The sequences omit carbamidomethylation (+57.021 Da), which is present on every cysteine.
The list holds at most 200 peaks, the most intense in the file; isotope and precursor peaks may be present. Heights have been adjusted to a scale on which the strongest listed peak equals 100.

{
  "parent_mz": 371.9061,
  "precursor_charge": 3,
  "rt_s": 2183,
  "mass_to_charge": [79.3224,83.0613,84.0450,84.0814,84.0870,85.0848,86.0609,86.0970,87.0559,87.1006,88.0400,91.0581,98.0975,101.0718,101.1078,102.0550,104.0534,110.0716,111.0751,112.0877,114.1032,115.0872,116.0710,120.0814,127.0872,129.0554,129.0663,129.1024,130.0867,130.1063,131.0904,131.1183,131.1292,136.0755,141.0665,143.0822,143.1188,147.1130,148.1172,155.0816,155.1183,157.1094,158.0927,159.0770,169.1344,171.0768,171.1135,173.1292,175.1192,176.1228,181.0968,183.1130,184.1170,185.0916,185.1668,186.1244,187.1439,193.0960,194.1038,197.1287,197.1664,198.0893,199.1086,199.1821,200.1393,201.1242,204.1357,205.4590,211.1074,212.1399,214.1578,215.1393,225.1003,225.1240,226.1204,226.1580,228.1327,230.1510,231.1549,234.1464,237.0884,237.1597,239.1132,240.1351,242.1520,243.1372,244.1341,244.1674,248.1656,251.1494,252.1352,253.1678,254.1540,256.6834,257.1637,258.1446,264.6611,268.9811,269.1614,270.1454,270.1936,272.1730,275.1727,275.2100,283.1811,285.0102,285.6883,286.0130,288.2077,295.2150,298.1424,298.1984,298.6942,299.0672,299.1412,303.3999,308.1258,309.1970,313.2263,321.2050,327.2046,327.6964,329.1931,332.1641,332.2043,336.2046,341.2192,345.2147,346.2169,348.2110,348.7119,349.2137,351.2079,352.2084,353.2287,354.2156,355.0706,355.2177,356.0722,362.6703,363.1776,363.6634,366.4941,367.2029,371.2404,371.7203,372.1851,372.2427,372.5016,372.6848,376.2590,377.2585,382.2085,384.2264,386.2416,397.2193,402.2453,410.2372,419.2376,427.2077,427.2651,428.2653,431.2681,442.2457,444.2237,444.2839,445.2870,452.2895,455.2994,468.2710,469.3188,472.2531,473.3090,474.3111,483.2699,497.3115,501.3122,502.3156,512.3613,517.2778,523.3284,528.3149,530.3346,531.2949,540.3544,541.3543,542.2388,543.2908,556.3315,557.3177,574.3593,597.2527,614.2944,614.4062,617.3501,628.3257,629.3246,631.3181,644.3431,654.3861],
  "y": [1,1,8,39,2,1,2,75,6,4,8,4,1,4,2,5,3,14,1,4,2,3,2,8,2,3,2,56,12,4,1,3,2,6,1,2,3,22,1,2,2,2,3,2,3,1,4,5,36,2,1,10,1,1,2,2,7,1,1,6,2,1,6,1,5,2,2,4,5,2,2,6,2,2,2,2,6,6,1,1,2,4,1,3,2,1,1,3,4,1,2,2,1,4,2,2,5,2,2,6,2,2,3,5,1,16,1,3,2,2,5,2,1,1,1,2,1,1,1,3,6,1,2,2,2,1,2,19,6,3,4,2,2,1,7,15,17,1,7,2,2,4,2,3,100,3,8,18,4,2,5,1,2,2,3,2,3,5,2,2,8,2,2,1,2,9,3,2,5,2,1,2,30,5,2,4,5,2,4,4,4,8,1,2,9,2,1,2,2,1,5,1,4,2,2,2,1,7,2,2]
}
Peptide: AKLNITPTKK
How sure: secure
Modifications: none
Formula: C50H92N14O14
Calculated mass: 1112.6917 Da
Precursor mass error: +4.2 ppm
Intensity explained: 34%
Cleavages seen: 8 of 9
Species: Homo sapiens
Stretches of unproven order: A1-K2
Fragment ions:
84.0814 K-NH3 immonium
85.0848 K-NH3 immonium isotope
86.0970 L/I immonium
87.0559 N immonium
87.1006 L/I immonium isotope
101.1078 K immonium
129.1024 y1-H2O
130.0867 y1-NH3
130.1063 y1-H2O isotope
131.0904 y1-NH3 isotope
147.1130 y1
148.1172 y1 isotope
183.1130 b2-NH3
184.1170 b2-NH3 isotope
200.1393 b2
237.1597 y4++
275.2100 y2
295.2150 b3-H2O
313.2263 b3
321.2050 b6++
327.2046 int. PTK
341.2192 int. LNI
376.2590 y3
377.2585 y3 isotope
410.2372 b4-NH3
427.2651 b4
428.2653 b4 isotope
455.2994 y4-H2O
469.3188 int. KLNI
473.3090 y4
474.3111 y4 isotope
512.3613 a5
523.3284 b5-NH3
540.3544 b5
541.3543 b5 isotope
574.3593 y5

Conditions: The sample was sourced from Homo sapiens. The digestion used trypsin. Data were collected with HCD fragmentation on Q Exactive HF.